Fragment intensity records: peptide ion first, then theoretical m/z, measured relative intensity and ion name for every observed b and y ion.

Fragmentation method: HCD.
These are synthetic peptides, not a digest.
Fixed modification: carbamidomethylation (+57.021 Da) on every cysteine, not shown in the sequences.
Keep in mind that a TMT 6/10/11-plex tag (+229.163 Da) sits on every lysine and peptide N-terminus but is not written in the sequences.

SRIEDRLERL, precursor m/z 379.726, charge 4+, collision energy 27
* 401.23:100 = y6²⁺
* 358.22:86 = b4²⁺
* 415.73:86 = b5²⁺
* 465.75:86 = y7²⁺
* 343.72:71 = y5²⁺
* 417.25:57 = y3
* 237.16:43 = b2²⁺
* 329.52:43 = b6³⁺
* 522.30:43 = y8²⁺
* 530.33:29 = y4
* 288.20:14 = y2
* 462.27:14 = b9³⁺

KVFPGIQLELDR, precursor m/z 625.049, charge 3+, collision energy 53
* 175.12:100 = y1
* 294.22:71 = b1²⁺
* 417.29:38 = b3²⁺
* 343.75:35 = b2²⁺
* 494.32:31 = b5²⁺
* 587.43:22 = b1
* 403.23:14 = y3
* 290.15:9 = y2
* 686.50:6 = b2
* 833.56:5 = b3
* 532.27:4 = y4
* 645.36:4 = y5
* 465.81:3 = b4²⁺
* 550.87:3 = b6²⁺
* 987.64:3 = b5
* 1040.57:3 = y9
* 773.42:2 = y6
* 943.52:2 = y8

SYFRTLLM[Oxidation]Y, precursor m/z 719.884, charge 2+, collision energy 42
* 480.27:100 = b2
* 627.33:93 = b3
* 392.22:57 = b4²⁺
* 317.20:50 = b1
* 499.29:48 = b6²⁺
* 182.08:39 = y1
* 442.75:36 = b5²⁺
* 555.83:36 = b7²⁺
* 997.57:18 = b6
* 812.43:14 = y6
* 1110.65:14 = b7
* 329.12:9 = y2
* 783.44:9 = b4
* 884.48:9 = b5

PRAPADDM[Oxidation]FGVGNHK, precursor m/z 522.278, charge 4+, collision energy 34
* 376.28:100 = y1
* 257.17:83 = y2²⁺
* 476.76:70 = b7²⁺
* 652.32:65 = b10²⁺
* 550.27:61 = b8²⁺
* 419.24:48 = b6²⁺
* 513.33:43 = y2
* 342.70:39 = y4²⁺
* 684.40:30 = y4
* 314.19:22 = y3²⁺
* 494.28:17 = y7²⁺
* 701.85:17 = b11²⁺
* 730.36:17 = b12²⁺
* 787.39:17 = b13²⁺
* 420.75:13 = y6²⁺
* 627.38:13 = y3
* 242.17:9 = b2²⁺
* 392.24:9 = y5²⁺
* 570.95:9 = b14³⁺
* 623.81:9 = b9²⁺
* 625.31:9 = y9²⁺
* 277.68:4 = b3²⁺
* 567.80:4 = y8²⁺

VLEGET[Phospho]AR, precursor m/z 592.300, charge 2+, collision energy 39
* 175.12:100 = y1
* 329.24:85 = b1
* 246.16:79 = y2
* 571.37:64 = b3
* 442.32:39 = b2
* 628.39:32 = b4

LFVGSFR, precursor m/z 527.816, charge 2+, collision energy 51
* 343.25:100 = b1
* 490.32:90 = b2
* 175.12:84 = y1
* 646.41:26 = b4
* 589.39:25 = b3
* 322.19:12 = y2
* 466.24:9 = y4
* 565.31:7 = y5
* 712.38:7 = y6
* 409.22:4 = y3
* 733.44:2 = b5

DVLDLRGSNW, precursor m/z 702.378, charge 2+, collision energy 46
* 672.38:100 = b4
* 345.20:60 = b1
* 732.38:40 = y6
* 444.27:38 = b2
* 557.35:21 = b3
* 785.46:9 = b5
* 1059.56:7 = y9
* 205.10:4 = y1
* 530.28:4 = y9²⁺
* 619.29:4 = y5
* 319.14:3 = y2
* 471.28:2 = b6²⁺
* 847.41:2 = y7
* 960.49:2 = y8

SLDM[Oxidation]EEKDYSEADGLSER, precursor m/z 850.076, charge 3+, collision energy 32
* 561.30:100 = y5
* 545.31:44 = b3
* 175.12:38 = y1
* 711.86:25 = b8²⁺
* 994.46:25 = b13²⁺
* 1126.50:19 = y10
* 317.20:12 = b1
* 747.36:12 = y7
* 799.90:12 = y12²⁺
* 864.42:12 = y13²⁺
* 430.29:6 = b2
* 793.39:6 = b9²⁺
* 901.43:6 = b11²⁺
* 1002.46:6 = y15²⁺

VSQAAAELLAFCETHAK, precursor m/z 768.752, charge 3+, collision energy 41
* 886.48:100 = b7
* 447.31:67 = y2
* 686.40:55 = b5
* 376.28:53 = y1
* 757.44:43 = b6
* 615.37:40 = b4
* 999.57:37 = b8
* 584.37:33 = y3
* 685.42:22 = y4
* 544.33:21 = b3
* 292.69:14 = y3²⁺
* 329.24:13 = b1
* 974.49:13 = y6
* 1112.65:10 = b9
* 814.46:9 = y5
* 1121.56:9 = y7
* 1192.60:8 = y8
* 416.27:7 = b2
* 1183.69:7 = b10
* 343.21:5 = y4²⁺
* 487.75:5 = y6²⁺
* 561.28:3 = y7²⁺
* 1305.68:3 = y9
* 596.80:2 = y8²⁺
* 809.93:1 = y12²⁺
* 1330.76:1 = b11

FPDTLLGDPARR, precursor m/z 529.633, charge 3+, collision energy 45
* 250.16:100 = y4²⁺
* 589.32:83 = b3
* 175.12:70 = y1
* 377.24:63 = b1
* 690.37:38 = b4
* 499.31:32 = y4
* 803.45:8 = b5
* 402.26:5 = y3
* 499.79:4 = y9²⁺
* 671.36:4 = y6
* 201.63:3 = y3²⁺
* 784.44:3 = y7
* 331.22:2 = y2
* 392.72:2 = y7²⁺
* 474.29:2 = b2
* 605.83:2 = y11²⁺
* 1088.58:2 = b8

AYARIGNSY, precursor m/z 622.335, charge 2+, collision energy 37
* 464.27:100 = b2
* 535.31:82 = b3
* 301.21:79 = b1
* 943.46:76 = y8
* 269.11:58 = y2
* 182.08:55 = y1
* 346.21:52 = b4²⁺
* 780.40:45 = y7
* 488.28:33 = b7²⁺
* 531.80:30 = b8²⁺
* 709.36:15 = y6
* 431.26:6 = b6²⁺
* 691.41:6 = b4
* 861.51:6 = b6
* 975.56:6 = b7

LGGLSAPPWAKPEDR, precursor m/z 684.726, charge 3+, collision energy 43
* 657.41:100 = b5
* 728.45:76 = b6
* 175.12:75 = y1
* 570.38:58 = b4
* 457.30:50 = b3
* 516.24:38 = y4
* 662.86:38 = y9²⁺
* 290.15:35 = y2
* 343.25:33 = b1
* 1227.67:32 = y8
* 614.34:26 = y8²⁺
* 1324.72:21 = y9
* 400.28:14 = b2
* 944.54:11 = y6
* 1130.62:11 = y7
* 873.50:8 = y5
* 565.81:5 = y7²⁺
* 472.77:4 = y6²⁺
* 1395.76:4 = y10
* 1482.79:4 = y11
* 825.50:3 = b7